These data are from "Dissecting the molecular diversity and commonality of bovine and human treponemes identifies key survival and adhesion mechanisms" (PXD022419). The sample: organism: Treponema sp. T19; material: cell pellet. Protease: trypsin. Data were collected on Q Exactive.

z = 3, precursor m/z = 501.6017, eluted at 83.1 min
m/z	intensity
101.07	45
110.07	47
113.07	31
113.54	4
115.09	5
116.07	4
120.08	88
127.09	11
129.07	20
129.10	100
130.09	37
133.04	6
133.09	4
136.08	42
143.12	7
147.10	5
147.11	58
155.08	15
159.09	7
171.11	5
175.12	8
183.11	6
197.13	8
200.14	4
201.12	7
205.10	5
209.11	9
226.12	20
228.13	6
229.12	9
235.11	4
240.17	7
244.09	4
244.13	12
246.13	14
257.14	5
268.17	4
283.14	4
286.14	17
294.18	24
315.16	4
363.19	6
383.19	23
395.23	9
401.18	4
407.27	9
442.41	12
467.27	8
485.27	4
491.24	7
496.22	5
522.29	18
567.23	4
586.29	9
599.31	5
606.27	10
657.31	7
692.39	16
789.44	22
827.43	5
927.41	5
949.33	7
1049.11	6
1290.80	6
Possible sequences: {"GADKLNDPGIDLFK": "very high"}
Elemental formula: C67H107N17O22; Calculated mass: 1501.7777 Da; Error: +3.7 ppm; Matched intensity: 55%; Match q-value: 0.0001; Precursor neutral mass: 1501.783 Da; Stretches of unproven order: G1-A2, K4-L5, G9-I10
Matched peaks: 101.07 (a2), 120.08 (immonium F), 129.07 (b2), 129.10 (y1-H2O), 130.09 (y1-NH3), 147.11 (y1), 244.09 (b3), 268.17 (internal PGI), 286.14 (internal GID), 294.18 (y2), 315.16 (internal ADK), 383.19 (internal DPGI), 395.23 (y7++), 407.27 (y3), 485.27 (b5), 522.29 (y4), 599.31 (b6), 692.39 (y6), 789.44 (y7)